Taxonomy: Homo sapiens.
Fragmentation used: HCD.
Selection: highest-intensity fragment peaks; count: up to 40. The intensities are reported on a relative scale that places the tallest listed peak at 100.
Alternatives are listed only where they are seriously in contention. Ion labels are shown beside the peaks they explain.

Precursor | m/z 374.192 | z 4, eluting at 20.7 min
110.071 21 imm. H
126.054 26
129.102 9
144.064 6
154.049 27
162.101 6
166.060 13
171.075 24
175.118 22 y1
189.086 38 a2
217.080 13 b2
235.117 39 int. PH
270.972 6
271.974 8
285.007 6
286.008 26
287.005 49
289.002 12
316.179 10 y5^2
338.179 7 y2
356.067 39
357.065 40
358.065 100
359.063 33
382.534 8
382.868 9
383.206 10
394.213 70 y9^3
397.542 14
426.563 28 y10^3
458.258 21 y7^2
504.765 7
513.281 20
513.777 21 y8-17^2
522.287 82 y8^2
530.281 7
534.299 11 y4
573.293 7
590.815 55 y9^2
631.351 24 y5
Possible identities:
1) SEPHQQRPPVYR - 0.99
Modified residues: none
Share of listed intensity explained: 47%
Bonds covered: 8 of 11
From protein: Testis-expressed protein 13A (TEX13A, Q9BXU3)
Position in protein: 364-375
Organism: Homo sapiens
Observed mass: 1492.739 Da